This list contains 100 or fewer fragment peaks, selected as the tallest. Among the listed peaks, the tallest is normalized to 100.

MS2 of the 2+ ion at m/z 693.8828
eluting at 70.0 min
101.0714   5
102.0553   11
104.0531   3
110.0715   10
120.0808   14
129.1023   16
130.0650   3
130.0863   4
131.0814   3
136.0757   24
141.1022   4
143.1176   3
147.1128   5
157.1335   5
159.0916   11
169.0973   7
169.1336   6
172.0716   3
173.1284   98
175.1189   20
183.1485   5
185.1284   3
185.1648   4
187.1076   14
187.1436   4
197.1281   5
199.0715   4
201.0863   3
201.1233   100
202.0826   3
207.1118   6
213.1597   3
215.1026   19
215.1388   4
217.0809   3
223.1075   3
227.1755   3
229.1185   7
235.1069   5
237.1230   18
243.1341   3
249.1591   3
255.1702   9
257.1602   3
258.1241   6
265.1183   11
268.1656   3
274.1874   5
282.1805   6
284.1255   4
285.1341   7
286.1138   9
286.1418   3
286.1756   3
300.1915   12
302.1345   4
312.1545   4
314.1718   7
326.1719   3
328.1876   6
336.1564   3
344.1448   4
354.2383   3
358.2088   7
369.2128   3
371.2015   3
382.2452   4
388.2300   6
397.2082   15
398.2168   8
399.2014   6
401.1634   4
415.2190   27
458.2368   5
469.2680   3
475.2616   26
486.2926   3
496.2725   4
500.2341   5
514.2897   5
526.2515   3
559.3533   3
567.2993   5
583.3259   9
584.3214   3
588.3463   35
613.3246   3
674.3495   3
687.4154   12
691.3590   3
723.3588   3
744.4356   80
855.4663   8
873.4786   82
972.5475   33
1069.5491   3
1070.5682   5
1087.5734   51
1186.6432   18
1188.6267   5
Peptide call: SLVDVEGVLSNVR (confident, 99%)
Elemental formula: C59H103N17O21
Calculated monoisotopic mass: 1385.7514 Da
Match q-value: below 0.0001
Measured neutral mass: 1385.751 Da
Residues whose order the peaks leave open: S1-L2
Peak assignments: 102.0553 [immonium E], 173.1284 [a2], 175.1189 [y1], 185.1648 [internal-LV-CO], 187.1076 [internal-VD-CO], 201.1233 [b2], 202.0826 [internal-SN], 213.1597 [internal-LV], 215.1026 [internal-VD], 229.1185 [internal-VE], 257.1602 [y2-NH3], 274.1874 [y2], 282.1805 [b3-H2O], 286.1418 [internal-VEG], 300.1915 [b3], 314.1718 [internal-VDV], 328.1876 [internal-LVD], 344.1448 [internal-DVE], 371.2015 [y3-NH3], 388.2300 [y3], 397.2082 [b4-H2O], 401.1634 [internal-DVEG], 415.2190 [b4], 458.2368 [y4-NH3], 475.2616 [y4], 486.2926 [a5], 496.2725 [b5-H2O], 514.2897 [b5], 588.3463 [y5], 687.4154 [y6], 744.4356 [y7], 855.4663 [y8-H2O], 873.4786 [y8], 972.5475 [y9], 1087.5734 [y10], 1186.6432 [y11]

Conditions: Sampled organism(s): Drosophila melanogaster. Peptides were produced with trypsin as the protease. The instrument in this experiment was Q Exactive; ions were fragmented by HCD.